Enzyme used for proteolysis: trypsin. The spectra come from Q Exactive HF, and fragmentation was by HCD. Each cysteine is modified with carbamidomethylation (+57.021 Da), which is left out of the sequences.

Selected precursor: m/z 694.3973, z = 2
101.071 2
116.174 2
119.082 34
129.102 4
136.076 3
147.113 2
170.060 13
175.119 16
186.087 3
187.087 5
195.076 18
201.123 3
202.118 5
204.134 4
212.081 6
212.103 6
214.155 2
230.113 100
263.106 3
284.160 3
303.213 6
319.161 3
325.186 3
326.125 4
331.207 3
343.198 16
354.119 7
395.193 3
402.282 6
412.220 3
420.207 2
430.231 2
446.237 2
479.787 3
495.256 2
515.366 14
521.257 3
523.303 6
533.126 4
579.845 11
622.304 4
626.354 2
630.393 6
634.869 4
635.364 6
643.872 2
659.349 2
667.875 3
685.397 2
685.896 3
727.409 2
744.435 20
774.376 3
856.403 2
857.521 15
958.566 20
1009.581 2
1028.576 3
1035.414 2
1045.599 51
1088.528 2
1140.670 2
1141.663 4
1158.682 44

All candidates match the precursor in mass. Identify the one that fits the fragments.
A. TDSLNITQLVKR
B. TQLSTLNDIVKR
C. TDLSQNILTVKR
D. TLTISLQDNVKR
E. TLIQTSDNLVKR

Answer B: TQLSTLNDIVKR. Matching b and y ions: 5 for A, 17 for B, 4 for C, 4 for D and 6 for E.

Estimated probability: 99%
Marked peaks: 101.071 [imm. Q], 175.119 [y1], 201.123 [int(LS)], 202.118 [a2], 212.103 [b2-H2O], 230.113 [b2], 303.213 [y2], 325.186 [b3-H2O], 343.198 [b3], 402.282 [y3], 412.220 [b4-H2O], 430.231 [b4], 479.787 [y8²⁺], 515.366 [y4], 523.303 [y9²⁺], 579.845 [y10²⁺], 626.354 [b6-H2O], 630.393 [y5], 634.869 [y11-H2O²⁺], 635.364 [y11-NH3²⁺], 643.872 [y11²⁺], 685.397 [p-H2O²⁺], 685.896 [p-H2O²⁺ 13C], 727.409 [y6-NH3], 744.435 [y6], 856.403 [b8-NH3], 857.521 [y7], 958.566 [y8], 1028.576 [y9-NH3], 1045.599 [y9], 1140.670 [y10-H2O], 1141.663 [y10-NH3], 1158.682 [y10]